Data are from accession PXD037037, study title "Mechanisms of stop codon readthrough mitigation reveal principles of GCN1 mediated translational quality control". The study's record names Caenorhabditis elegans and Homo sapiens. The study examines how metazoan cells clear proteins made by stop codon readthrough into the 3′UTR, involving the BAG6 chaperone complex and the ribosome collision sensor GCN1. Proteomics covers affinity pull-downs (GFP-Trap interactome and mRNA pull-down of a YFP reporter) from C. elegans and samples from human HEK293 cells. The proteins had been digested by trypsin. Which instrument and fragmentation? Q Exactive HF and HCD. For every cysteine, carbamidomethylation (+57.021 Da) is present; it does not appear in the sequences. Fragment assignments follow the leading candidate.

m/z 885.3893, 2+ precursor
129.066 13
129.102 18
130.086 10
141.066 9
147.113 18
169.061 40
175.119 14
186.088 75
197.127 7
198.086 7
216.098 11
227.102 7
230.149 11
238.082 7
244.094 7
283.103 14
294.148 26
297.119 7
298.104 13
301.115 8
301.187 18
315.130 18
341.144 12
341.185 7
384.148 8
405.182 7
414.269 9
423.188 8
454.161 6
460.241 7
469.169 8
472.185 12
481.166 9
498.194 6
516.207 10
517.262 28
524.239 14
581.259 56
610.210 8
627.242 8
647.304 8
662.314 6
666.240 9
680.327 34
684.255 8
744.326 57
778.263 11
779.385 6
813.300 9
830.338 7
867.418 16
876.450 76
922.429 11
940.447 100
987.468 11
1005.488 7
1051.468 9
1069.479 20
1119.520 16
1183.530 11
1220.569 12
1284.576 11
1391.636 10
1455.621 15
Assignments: 147.113 = y_1+; 294.148 = y_2+; 423.188 = y_3+; 524.239 = y_4+; 581.259 = y_5+; 744.326 = y_6+; 940.447 = y_8+; 1069.479 = y_9+; 1183.530 = y_10+; 1284.576 = y_11+; 1455.621 = y_13+; 186.088 = b_2+; 315.130 = b_3+; 830.338 = b_8+; 129.102 = y_1-H2O+; 130.086 = y_1-NH3+; 230.149 = y_2-CH4SO+; 405.182 = y_3-H2O+; 460.241 = y_4-CH4SO+; 517.262 = y_5-CH4SO+; 680.327 = y_6-CH4SO+; 876.450 = y_8-CH4SO+; 922.429 = y_8-H2O+; 1005.488 = y_9-CH4SO+; 1051.468 = y_9-H2O+; 1391.636 = y_13-CH4SO+; 169.061 = b_2-NH3+; 297.119 = b_3-H2O+; 298.104 = b_3-NH3+; 469.169 = b_5-NH3+; 684.255 = b_7-NH3+; 813.300 = b_8-NH3+; 197.127 = int. PV; 198.086 = int. NT-H2O; 216.098 = int. NT; 227.102 = int. EP; 244.094 = int. NE; 283.103 = int. EGN-H2O; 301.115 = int. EGN; 341.144 = int. NEP; 647.304 = int. PVYGTE
ID: GQEGNTNEPVYGTEM[+15.9949]K
Posterior probability: 99%
Formula: C72H112N20O30S; Theoretical neutral mass: 1768.7574 Da; Bonds covered: 12 of 15; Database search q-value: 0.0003; From protein: Insulin-degrading enzyme (CELE_F44E7.4, O16249); Position in protein: 509-524; Species: Caenorhabditis elegans; Residues the ladder does not order: G1-Q2, G4-N5, P9-V10